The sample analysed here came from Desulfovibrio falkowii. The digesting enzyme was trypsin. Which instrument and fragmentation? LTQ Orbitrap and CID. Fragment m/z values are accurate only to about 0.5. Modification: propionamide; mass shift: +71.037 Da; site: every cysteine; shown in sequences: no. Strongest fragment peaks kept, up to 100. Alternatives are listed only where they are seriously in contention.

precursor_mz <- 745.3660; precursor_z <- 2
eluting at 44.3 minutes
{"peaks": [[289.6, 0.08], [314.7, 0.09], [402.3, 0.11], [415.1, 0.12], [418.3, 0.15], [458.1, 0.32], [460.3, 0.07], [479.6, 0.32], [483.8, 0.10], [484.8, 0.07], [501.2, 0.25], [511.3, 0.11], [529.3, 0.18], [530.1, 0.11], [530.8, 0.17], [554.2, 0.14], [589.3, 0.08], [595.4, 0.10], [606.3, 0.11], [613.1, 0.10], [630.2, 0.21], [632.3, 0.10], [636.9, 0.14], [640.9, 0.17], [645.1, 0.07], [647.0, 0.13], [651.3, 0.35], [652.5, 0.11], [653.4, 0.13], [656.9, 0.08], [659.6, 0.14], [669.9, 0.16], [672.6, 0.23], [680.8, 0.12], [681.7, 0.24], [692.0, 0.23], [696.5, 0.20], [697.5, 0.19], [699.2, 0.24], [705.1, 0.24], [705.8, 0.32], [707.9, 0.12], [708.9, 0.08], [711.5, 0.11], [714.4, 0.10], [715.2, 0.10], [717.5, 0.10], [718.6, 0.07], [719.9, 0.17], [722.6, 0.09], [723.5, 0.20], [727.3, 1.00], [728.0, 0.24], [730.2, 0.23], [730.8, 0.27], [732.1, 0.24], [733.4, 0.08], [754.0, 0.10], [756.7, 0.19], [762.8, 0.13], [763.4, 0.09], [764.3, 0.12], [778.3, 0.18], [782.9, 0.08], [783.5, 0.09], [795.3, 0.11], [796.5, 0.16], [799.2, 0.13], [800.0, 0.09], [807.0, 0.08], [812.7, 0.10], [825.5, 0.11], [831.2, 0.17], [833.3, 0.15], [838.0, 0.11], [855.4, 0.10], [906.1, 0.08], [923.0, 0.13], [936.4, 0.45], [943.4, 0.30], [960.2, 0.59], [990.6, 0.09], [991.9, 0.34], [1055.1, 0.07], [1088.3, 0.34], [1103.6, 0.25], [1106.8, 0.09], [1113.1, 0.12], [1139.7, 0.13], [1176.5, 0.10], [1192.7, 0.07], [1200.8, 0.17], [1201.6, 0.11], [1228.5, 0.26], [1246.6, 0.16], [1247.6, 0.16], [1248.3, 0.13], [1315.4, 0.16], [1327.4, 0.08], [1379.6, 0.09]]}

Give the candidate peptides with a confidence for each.
STASAENAVEQINR (confident)

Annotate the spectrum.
{"y3": 402.3, "y12(2+)": 651.3, "b8-17": 715.2, "b9": 831.2, "y8": 943.4, "b10": 960.2, "b11": 1088.3, "b13": 1315.4}